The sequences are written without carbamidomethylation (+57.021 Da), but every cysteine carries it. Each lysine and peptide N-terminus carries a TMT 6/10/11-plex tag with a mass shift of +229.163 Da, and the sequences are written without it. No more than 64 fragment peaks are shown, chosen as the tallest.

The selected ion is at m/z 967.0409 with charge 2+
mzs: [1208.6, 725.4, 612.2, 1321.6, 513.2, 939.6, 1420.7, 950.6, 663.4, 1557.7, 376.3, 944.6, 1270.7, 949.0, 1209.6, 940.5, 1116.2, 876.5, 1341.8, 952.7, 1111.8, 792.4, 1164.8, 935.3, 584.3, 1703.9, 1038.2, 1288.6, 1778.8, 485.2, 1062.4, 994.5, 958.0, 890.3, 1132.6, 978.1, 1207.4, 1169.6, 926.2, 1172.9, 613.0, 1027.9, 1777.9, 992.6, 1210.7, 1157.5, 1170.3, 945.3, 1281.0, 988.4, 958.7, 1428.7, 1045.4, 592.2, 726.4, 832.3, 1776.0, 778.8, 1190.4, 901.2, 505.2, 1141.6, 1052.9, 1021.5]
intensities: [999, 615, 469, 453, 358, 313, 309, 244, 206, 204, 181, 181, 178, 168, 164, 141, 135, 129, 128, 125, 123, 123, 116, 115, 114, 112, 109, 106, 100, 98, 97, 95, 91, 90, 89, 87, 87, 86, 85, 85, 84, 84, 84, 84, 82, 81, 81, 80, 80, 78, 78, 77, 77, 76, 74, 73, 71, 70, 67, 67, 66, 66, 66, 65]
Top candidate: PGEVLPTAFEASEK [99%]
Modified residues: only the fixed ones
Formula: C82[13C]8H143N17[15N]2O27
Calculated monoisotopic mass: 1932.0610 Da
Protein's organism: Homo sapiens
Precursor neutral mass: 1932.067 Da
Termini: one end was not made by the enzyme
Order taken from the database: P1-E3, P6-A8
Ion assignments: 376.3 is y1 +K; 505.2 is y2 +E; 592.2 is y3 +S; 663.4 is y4 +A; 792.4 is y5 +E; 939.6 is y6 +F; 1208.6 is y9 +PTA; 1321.6 is y10 +L; 1420.7 is y11 +V; 513.2 is b3 +PGE; 612.2 is b4 +V; 725.4 is b5 +L; 994.5 is b8 +PTA; 1141.6 is b9 +F; 1270.7 is b10 +E; 1341.8 is b11 +A; 1428.7 is b12 +S; 1557.7 is b13 +E; 992.6 is y7-H2O; 485.2 is a3; 584.3 is a4; 958.0 is p-H2O^2; 613.0 is b4 iso1; 726.4 is b5 iso1; 940.5 is y6 iso1; 1209.6 is y9 iso1

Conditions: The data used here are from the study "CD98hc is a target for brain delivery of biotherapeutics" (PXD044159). Sample origin: Homo sapiens. The proteins underwent trypsin digestion. Tandem mass spectra were obtained on Orbitrap Fusion by means of CID fragmentation. Fragments were measured at unit resolution, so match them within 0.5 m/z.